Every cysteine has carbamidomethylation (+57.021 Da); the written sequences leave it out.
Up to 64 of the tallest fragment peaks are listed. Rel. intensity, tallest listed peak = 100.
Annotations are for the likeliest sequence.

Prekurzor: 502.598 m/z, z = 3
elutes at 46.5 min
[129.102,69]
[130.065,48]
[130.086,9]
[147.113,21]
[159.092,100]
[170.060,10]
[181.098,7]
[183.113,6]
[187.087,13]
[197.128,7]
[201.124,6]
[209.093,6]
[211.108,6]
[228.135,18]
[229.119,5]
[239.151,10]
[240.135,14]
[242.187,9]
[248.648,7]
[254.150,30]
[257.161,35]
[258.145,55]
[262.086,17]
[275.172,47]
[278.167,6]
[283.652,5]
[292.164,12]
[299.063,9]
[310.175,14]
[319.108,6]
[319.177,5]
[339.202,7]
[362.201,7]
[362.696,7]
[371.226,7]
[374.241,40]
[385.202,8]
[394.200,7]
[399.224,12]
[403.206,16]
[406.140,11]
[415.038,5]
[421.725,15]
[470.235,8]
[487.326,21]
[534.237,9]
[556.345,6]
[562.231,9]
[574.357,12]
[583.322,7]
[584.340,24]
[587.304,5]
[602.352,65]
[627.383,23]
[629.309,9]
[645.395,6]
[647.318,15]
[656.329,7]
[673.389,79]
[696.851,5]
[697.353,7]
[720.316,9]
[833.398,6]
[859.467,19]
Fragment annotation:
| m/z | ion |
|---|---|
| 147.113 | y1 |
| 275.172 | y2 |
| 374.241 | y3 |
| 487.326 | y4 |
| 602.352 | y5 |
| 673.389 | y6 |
| 859.467 | y7 |
| 696.851 | y12^2+ |
| 242.187 | b2 |
| 647.318 | b6 |
| 833.398 | b7 |
| 129.102 | y1-H2O |
| 130.086 | y1-NH3 |
| 257.161 | y2-H2O |
| 258.145 | y2-NH3 |
| 584.340 | y5-H2O |
| 421.725 | y7-NH3^2+ |
| 339.202 | b3-NH3 |
| 583.322 | b6-CH4SO |
| 629.309 | b6-H2O |
| 201.124 | int. S[+27.9949]L-CO |
| 211.108 | int. S[+27.9949]L-H2O |
| 228.135 | int. VQ |
| 229.119 | int. S[+27.9949]L |
| 262.086 | int. NM[+15.9949] |
| 319.108 | int. NM[+15.9949]G |
| 399.224 | int. AS[+27.9949]LV |
| 406.140 | int. NM[+15.9949]GS |
| 159.092 | W immonium |
| 697.353 | y12^2+ 13C |
Hits:
* IKNM[+15.9949]GSWAS[+27.9949]LVQK	high
Mods: oxidation on M4 and formylation on S9
Elemental formula: C66H108N18O20S
Explained intensity: 67%
Cleavages seen: 9 of 12
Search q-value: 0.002
Precursor neutral mass: 1504.772 Da
Order taken from the database: N3-S6

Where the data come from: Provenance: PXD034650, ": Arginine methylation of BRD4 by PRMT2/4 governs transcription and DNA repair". Organism(s): Homo sapiens. Sample details: strain: HEK293T; material: Myc-BRD4 immunoprecipitate gel band; genotype: overexpression of Myc-BRD4. The sample was digested using trypsin. MS2 spectra: HCD, acquired on Orbitrap Fusion Lumos.